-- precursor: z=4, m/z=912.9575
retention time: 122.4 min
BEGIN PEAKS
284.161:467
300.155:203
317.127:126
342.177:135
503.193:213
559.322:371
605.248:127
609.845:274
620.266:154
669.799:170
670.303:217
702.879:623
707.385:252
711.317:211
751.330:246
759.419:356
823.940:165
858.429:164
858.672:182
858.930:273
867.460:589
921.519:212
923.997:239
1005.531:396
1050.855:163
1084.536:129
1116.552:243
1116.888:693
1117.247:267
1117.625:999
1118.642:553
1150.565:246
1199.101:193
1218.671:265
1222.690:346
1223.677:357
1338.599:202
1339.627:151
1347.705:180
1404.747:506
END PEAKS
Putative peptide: VTTPTTEDLGHC[Carbamidomethyl]DLVYLSEIGETPVTIFKQER (high)
Mods: carbamidomethylation on C12 | Precursor mass error: -0.5 ppm | Intensity explained: 58% | Backbone bonds with an ion: 11 of 31 | From protein: T-complex protein 1 subunit theta (NEMVEDRAFT_v1g244189, A7SBU6) | Position in protein: 335-366 | Organism: Nematostella vectensis | Precursor neutral mass: 3647.801 Da | Residues whose order the peaks leave open: V1-T3, P4-V15, G21-E22, P24-V25, T26-I27, F28-R32
Ion assignments: {"y9": 1117.625, "y29^3 13C": 1116.888, "y12^2": 702.879, "y15^2": 867.460, "y12": 1404.747, "b3-H2O": 284.161, "y17^2": 1005.531, "y9^2": 559.322, "y13^2": 759.419, "y10^2": 609.845, "y10": 1218.671, "y5": 707.385, "y29^3": 1116.552, "y16^2": 923.997, "y7": 921.519, "int TTP": 300.155, "y14^2": 823.940}

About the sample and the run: The sample derives from Nematostella vectensis. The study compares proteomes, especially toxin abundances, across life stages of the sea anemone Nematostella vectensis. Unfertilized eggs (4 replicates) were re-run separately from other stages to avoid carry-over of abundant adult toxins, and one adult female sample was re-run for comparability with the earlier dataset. The protease used was trypsin. Setup: Q Exactive, HCD.